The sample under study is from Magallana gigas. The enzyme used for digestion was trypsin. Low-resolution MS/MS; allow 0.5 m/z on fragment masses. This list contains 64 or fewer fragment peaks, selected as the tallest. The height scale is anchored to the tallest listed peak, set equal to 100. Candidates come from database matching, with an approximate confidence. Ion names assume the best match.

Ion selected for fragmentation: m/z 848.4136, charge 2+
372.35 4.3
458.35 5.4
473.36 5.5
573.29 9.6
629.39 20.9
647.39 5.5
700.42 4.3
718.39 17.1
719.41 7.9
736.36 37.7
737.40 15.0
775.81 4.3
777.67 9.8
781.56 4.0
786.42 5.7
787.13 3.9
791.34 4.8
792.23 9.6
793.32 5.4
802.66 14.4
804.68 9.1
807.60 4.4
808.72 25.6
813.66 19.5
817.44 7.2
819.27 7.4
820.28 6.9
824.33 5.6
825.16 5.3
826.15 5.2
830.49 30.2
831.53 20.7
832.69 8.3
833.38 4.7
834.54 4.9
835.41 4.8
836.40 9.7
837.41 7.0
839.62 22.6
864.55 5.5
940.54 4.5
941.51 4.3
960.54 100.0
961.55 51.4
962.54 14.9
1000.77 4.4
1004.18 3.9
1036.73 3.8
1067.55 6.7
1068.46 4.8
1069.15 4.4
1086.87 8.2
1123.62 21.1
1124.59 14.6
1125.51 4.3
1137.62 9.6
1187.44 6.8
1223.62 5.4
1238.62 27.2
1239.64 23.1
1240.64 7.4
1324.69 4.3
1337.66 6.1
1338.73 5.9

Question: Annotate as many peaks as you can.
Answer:
372.35 → y4
473.36 → y5
629.39 → y7
960.54 → y10
1123.62 → y11
1238.62 → y12
1337.66 → y13
777.67 → y15(2+)
458.35 → b5
573.29 → b6
736.36 → b7
833.38 → b8
1067.55 → b10
1223.62 → b12
1324.69 → b13
718.39 → b7-18
839.62 → p-18(2+)
719.41 → b7-18 isotope
737.40 → b7 isotope
961.55 → y10 isotope
1068.46 → b10 isotope
1239.64 → y12 isotope
1338.73 → y13 isotope

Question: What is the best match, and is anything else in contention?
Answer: AASEVDYPAYGVTGPAK
Confidence: very strong

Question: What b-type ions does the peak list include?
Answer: b5, b6, b7, b8, b10, b12 and b13.

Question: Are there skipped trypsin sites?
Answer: None.

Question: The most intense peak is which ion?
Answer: It is y10 at m/z 960.54: the last 10 residues (PAYGVTGPAK), charge 1+.

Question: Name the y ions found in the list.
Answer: y4, y5, y7, y10, y11, y12, y13 and y15.